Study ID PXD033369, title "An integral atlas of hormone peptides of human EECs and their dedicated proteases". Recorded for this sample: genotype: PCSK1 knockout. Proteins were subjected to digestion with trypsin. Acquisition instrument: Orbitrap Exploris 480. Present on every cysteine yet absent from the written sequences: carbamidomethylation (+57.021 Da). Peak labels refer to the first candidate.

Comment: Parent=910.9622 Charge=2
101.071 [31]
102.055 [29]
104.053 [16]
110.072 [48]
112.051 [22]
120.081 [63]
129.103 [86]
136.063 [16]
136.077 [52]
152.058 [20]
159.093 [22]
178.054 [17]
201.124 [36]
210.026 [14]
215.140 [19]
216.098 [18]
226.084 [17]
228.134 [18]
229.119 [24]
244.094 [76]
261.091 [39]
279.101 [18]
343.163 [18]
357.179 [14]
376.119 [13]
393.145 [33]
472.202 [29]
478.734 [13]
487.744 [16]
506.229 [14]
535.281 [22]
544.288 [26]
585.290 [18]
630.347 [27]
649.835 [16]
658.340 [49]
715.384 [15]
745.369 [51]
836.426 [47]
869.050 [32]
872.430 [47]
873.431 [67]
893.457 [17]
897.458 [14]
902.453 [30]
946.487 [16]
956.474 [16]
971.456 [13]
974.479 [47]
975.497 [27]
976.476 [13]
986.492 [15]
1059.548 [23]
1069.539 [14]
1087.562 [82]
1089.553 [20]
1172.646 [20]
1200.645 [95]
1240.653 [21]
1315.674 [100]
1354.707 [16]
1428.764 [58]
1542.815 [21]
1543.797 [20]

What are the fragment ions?
279.101 = y_2 +EM | 393.145 = y_3 +N | 506.229 = y_4 +L | 630.347 = b_5 | 745.369 = b_6 +D | 873.431 = b_7 +Q | 974.479 = b_8 +T | 487.744 = b_8(2+) | 1087.562 = b_9 +L | 544.288 = b_9(2+) | 1200.645 = b_10 +L | 1315.674 = b_11 +D | 658.340 = b_11(2+) | 1428.764 = b_12 +L | 1542.815 = b_13 +N | 836.426 = b_14(2+) +E | 261.091 = y_2-H2O | 376.119 = y_3-NH3 | 956.474 = b_8-H2O | 478.734 = b_8-H2O(2+) | 1069.539 = b_9-H2O | 535.281 = b_9-H2O(2+) | 649.835 = b_11-NH3(2+) | 946.487 = a_8 | 1172.646 = a_10 | 201.124 = LD-CO internal | 215.140 = TL internal | 216.098 = DQ-CO internal | 228.134 = LN internal | 229.119 = LD internal | 244.094 = DQ internal | 343.163 = DLN internal | 357.179 = LDQ internal | 472.202 = DLNE internal | 101.071 = immonium Q | 102.055 = immonium E | 104.053 = immonium M

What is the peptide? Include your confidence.
1. TQRMLDQTLLDLNEM, 99%

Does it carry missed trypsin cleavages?
Yes, 1: after R3.

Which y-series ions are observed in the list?
y2, y3 and y4.

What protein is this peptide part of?
Isoform 2 of Tropomyosin alpha-3 chain (TPM3, P06753-2), residues 234 to 248.